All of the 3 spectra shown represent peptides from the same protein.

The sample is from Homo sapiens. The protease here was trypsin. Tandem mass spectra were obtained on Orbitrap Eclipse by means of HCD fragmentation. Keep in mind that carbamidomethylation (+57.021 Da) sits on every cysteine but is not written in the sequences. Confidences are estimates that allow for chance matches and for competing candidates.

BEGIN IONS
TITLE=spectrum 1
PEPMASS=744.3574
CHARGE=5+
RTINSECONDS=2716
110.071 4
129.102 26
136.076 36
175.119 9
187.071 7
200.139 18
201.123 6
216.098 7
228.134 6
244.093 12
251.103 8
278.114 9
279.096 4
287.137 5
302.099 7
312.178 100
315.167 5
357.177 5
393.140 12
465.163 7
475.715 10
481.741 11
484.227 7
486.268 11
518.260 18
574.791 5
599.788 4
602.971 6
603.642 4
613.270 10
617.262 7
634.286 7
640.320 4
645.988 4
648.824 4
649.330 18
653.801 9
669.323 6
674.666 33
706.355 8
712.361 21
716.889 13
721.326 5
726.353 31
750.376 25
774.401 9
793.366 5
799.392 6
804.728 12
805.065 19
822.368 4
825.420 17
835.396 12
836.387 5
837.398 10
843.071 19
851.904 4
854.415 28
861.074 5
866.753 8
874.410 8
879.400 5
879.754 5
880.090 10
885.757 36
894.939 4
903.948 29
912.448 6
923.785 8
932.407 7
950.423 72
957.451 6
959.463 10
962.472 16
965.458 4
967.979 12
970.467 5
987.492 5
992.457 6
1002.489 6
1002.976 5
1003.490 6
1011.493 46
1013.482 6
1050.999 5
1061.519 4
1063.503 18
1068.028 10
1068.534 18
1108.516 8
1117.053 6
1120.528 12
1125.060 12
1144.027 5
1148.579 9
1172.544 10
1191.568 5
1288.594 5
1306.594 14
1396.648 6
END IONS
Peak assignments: 312.178 is y2, 950.423 is b10, 1011.493 is y18(2+), 136.076 is imm. Y, 885.757 is y24(3+), 674.666 is y18(3+), 726.353 is y6, 903.948 is y16(2+), 854.415 is y15(2+), 750.376 is y20(3+), 712.361 is y19(3+), 843.071 is y22(3+), 805.065 is y21(3+) M+1, 1063.503 is b11, 1068.534 is y19(2+) M+1, 200.139 is b2, 649.330 is b7, 825.420 is y7, 962.472 is y8, 1306.594 is b14, 716.889 is y13(2+), 1120.528 is b12, 393.140 is int. DYN, 835.396 is b9, 244.093 is int. GAD, 967.979 is y17(2+), 1125.060 is y20(2+), 804.728 is y21(3+), 481.741 is y8(2+), 486.268 is b6, 1068.028 is y19(2+), 959.463 is y17-NH3(2+), 613.270 is y5, 475.715 is b10(2+), 653.801 is b14(2+), 774.401 is y14(2+), 1148.579 is y10, 175.119 is y1, 278.114 is int. YN, 866.753 is y23(3+), 251.103 is int. DY-CO, 706.355 is b8, 932.407 is b10-H2O, 187.071 is int. GE, 465.163 is int. YGED, 216.098 is int. SQ, 302.099 is int. GED, 484.227 is y4, 228.134 is int. NL, 201.123 is int. LS, 1002.489 is y18-H2O(2+), 602.971 is y16(3+), 574.791 is y10(2+), 1191.568 is b13, 357.177 is int. DLGA, 287.137 is int. TGGA, 315.167 is int. NLS, 1002.976 is y18-NH3(2+), 1288.594 is b14-H2O, 110.071 is imm. H, 279.096 is int. DY, 894.939 is y16-H2O(2+)
Rank 1: AKTGGAYGEDLGADYNLSQVCDGKVSVHVIEGDHR, confident

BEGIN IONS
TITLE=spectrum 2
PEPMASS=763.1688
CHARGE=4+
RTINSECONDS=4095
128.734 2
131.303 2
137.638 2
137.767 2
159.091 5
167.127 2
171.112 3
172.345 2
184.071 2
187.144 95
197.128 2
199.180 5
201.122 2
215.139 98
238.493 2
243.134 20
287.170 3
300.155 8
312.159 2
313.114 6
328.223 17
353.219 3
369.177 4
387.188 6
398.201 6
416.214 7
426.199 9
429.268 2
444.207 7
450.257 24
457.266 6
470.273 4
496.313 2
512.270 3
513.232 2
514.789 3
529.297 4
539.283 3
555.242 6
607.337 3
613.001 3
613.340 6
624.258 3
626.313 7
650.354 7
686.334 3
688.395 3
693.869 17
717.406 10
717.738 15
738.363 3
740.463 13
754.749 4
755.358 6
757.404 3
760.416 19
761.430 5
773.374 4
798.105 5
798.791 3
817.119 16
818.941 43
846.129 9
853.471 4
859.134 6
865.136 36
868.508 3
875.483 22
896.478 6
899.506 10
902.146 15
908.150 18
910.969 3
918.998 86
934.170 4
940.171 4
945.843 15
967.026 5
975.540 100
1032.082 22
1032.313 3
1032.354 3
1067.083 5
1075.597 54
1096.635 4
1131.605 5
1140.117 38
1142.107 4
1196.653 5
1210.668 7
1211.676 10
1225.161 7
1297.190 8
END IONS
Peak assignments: 975.540 is y18(2+), 215.139 is b2, 187.144 is a2, 918.998 is y17(2+), 1075.597 is y20(2+), 818.941 is y15(2+), 1140.117 is y21(2+), 865.136 is y25(3+), 450.257 is y8(2+), 1032.082 is y19(2+), 875.483 is y16(2+), 243.134 is int. LE, 760.416 is y21(3+), 908.150 is y26(3+), 328.223 is b3, 693.869 is y13(2+), 817.119 is y23(3+), 717.738 is y20(3+) M+1, 945.843 is y27(3+), 717.406 is y20(3+), 899.506 is y8, 846.129 is y24(3+), 300.155 is int. LEG, 1297.190 is y25(2+), 650.354 is y12(2+), 457.266 is b4, 613.340 is y17(3+) M+1, 387.188 is int. LEGS, 1067.083 is b21-H2O(2+), 1131.605 is y21-NH3(2+), 967.026 is b19-H2O(2+), 798.105 is y22(3+), 1196.653 is y22(2+), 613.001 is y17(3+), 171.112 is int. GL, 688.395 is y19(3+), 429.268 is a4, 197.128 is b2-H2O, 201.122 is int. SI
Rank 1: TLLEGSGLESIISIIHSSLAEPRVSVREG, confident

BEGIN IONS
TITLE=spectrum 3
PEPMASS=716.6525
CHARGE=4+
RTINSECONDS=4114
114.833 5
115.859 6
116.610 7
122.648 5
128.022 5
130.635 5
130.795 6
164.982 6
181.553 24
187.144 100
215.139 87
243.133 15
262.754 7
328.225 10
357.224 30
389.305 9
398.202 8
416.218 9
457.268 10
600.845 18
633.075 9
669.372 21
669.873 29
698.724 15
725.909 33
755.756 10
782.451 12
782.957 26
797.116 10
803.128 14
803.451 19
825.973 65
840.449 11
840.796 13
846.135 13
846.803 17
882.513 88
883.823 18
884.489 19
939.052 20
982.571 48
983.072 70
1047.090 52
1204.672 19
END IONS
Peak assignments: 187.144 is a2, 882.513 is y16(2+), 215.139 is b2, 983.072 is y18(2+) M+1, 825.973 is y15(2+), 1047.090 is y19(2+), 982.571 is y18(2+), 725.909 is y13(2+), 357.224 is y6(2+), 669.873 is y12(2+) M+1, 669.372 is y12(2+), 939.052 is y17(2+), 883.823 is y25(3+), 600.845 is y11(2+), 243.133 is int. LE, 803.128 is y23(3+), 846.135 is y24(3+), 782.451 is y14(2+), 328.225 is b3, 457.268 is b4
Rank 1: TLLEGSGLESIISIIHSSLAEPRVSVR, confident

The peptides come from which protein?
Fatty acid synthase (FASN, P49327).